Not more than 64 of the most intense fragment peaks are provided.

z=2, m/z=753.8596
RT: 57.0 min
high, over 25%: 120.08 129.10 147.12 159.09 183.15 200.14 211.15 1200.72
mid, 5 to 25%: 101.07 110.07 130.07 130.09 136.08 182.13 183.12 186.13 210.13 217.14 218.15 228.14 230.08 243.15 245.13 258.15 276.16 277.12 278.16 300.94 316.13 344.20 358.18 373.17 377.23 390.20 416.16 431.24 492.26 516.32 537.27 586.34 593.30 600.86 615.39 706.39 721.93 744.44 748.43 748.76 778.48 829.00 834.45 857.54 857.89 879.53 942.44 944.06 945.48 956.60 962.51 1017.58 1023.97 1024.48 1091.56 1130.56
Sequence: DNWEQQLTDVMK
Certainty: 0.99
Chemical formula: C64H99N17O23S; Monoisotopic mass: 1505.6820 Da; Mass error: +15.0 ppm; Cleavages seen: 10 of 11; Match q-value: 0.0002; Protein match: Uncharacterized protein (CNY62_02430, A0A1D2K9N0); Observed mass: 1505.705 Da
Explained peaks: imm Q = 101.07; y(1)-18 = 129.10; y(1)-17 = 130.09; y(1) = 147.12; imm W = 159.09; b(2) = 230.08; y(2) = 278.16; y(3) = 377.23; b(3) = 416.16; y(4) = 492.26; y(9)-18(2+) = 537.27; y(5) = 593.30; y(6) = 706.39; y(7) = 834.45; y(8)-17 = 945.48; y(8) = 962.51; y(9) = 1091.56

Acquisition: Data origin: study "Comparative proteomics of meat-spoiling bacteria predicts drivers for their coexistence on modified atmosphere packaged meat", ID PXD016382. Experimental condition: material: bacterial cells; medium: meat simulation medium; time: exponential growth phase. Proteins were digested with trypsin. Fragmentation: HCD; instrument: Q Exactive HF-X.